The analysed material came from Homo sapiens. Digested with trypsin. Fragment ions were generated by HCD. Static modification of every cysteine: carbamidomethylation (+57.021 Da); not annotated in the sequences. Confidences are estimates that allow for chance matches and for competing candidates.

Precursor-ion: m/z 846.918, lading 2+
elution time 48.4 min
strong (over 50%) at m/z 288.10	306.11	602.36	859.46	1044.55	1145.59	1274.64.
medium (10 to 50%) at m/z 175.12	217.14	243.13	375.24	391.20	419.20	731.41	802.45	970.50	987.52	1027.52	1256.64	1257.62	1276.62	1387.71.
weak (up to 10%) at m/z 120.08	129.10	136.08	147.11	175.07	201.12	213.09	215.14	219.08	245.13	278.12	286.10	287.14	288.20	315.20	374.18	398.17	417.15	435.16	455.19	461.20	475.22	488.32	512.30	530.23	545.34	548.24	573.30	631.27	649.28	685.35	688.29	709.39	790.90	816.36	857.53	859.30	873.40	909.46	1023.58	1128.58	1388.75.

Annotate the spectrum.
175.07	b2
175.12	y1
201.12	internal LS
215.14	internal IE-CO
217.14	internal MI-CO
219.08	internal SM
243.13	internal IE
245.13	internal MI
278.12	a3
288.10	b3-H2O
288.20	y2
306.11	b3
374.18	internal MIE
375.24	y3
391.20	a4
419.20	b4
461.20	internal SMIE
475.22	internal MIET
488.32	y4
530.23	b5-H2O
545.34	y5
548.24	b5
573.30	y12++
602.36	y6
631.27	b6-H2O
685.35	y14-H2O++
688.29	b7-H2O
731.41	y7
802.45	y8
816.36	b8-H2O
859.46	y9
970.50	y10-NH3
987.52	y10
1027.52	y11-NH3
1044.55	y11
1145.59	y12
1256.64	y13-H2O
1257.62	y13-NH3
1274.64	y13
1387.71	y14

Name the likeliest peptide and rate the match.
SSMIETGQGAEGGLSLR (99%)